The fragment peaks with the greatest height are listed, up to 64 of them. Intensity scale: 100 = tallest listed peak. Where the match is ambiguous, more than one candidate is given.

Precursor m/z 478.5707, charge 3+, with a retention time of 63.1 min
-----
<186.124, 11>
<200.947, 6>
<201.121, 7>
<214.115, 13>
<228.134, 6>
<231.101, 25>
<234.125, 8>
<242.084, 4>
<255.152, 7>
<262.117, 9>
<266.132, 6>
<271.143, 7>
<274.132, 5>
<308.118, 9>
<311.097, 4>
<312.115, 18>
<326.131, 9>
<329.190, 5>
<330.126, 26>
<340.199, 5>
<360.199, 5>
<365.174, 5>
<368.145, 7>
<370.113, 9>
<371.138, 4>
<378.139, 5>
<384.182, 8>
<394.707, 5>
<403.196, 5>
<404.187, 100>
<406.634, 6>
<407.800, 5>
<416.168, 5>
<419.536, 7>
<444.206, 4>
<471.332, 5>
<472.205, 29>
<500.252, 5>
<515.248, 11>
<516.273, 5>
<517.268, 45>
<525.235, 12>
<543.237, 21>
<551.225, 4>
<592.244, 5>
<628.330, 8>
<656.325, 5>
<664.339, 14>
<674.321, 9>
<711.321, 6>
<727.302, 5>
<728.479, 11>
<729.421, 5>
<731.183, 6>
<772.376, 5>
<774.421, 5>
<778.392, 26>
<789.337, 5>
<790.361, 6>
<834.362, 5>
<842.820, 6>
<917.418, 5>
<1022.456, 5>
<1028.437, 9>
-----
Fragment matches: {"404.187": "y3", "517.268": "y4", "664.339": "y5", "778.392": "y6", "214.115": "b2", "472.205": "b4", "543.237": "b5", "656.325": "b6", "500.252": "y4-NH3", "326.131": "b3-NH3", "525.235": "b5-H2O", "186.124": "a2", "444.206": "a4", "515.248": "a5", "628.330": "a6", "228.134": "internal-IN", "262.117": "internal-NF", "312.115": "internal-EEA-H2O", "330.126": "internal-EEA"}
Peptide call: NVEEAINFINDR (prob. 99%)
Mods: none; Elemental formula: C61H96N18O22; Error: -3.1 ppm; Matched intensity: 56%; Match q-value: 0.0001; Precursor neutral mass: 1432.690 Da; Residues whose order the peaks leave open: N1-V2, N10-R12

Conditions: Taxon: Rattus norvegicus. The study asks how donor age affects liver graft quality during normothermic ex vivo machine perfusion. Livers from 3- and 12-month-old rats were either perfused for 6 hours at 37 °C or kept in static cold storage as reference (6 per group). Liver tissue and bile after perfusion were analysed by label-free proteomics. Sample conditions: strain: Sprague-Dawley; material: liver tissue. Proteins were cut into peptides with trypsin. Instrument for these spectra: impact II.